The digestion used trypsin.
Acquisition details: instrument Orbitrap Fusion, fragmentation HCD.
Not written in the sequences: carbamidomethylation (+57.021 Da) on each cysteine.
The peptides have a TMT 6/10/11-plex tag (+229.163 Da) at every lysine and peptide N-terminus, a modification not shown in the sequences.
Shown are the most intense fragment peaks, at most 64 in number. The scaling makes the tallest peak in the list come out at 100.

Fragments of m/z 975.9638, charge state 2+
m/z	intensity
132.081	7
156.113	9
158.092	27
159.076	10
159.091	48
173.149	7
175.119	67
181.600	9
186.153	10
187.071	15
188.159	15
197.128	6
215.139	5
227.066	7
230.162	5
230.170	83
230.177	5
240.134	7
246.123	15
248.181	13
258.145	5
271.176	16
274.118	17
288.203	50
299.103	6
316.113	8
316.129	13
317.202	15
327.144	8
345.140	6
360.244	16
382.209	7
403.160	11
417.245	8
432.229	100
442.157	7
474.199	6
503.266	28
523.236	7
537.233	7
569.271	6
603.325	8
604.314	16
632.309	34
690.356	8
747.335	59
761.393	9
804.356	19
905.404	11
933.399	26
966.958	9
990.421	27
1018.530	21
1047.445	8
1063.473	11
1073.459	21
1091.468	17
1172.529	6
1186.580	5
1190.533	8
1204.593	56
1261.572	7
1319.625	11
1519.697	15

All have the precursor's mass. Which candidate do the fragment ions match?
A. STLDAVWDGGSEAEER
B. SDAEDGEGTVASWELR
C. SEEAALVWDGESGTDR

Answer: B (SDAEDGEGTVASWELR). Matched b and y ions by option: 2 for A, 21 for B and 2 for C.

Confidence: secure, 99%
Identified fragments: y1-NH3 = 158.092, int(GT) = 159.076, immonium W = 159.091, y1 = 175.119, int(DA) = 187.071, cleaved tag = 230.170, int(GTV-H2O) = 240.134, int(SW-CO) = 246.123, int(GTV) = 258.145, y2-NH3 = 271.176, int(SW) = 274.118, y2 = 288.203, int(DAE) = 316.113, int(WE) = 316.129, b1 = 317.202, int(GEGT) = 345.140, int(SWE) = 403.160, y3 = 417.245, b2 = 432.229, int(ASWE) = 474.199, b3 = 503.266, y4 = 603.325, a4 = 604.314, b4 = 632.309, y5 = 690.356, b5 = 747.335, y6 = 761.393, b6 = 804.356, a7 = 905.404, b7 = 933.399, precursor-H2O²⁺ = 966.958, b8 = 990.421, y9 = 1018.530, a9 = 1063.473, b9-H2O = 1073.459, b9 = 1091.468, b10-H2O = 1172.529, y11-H2O = 1186.580, b10 = 1190.533, y11 = 1204.593, b11 = 1261.572, y12 = 1319.625, y14 = 1519.697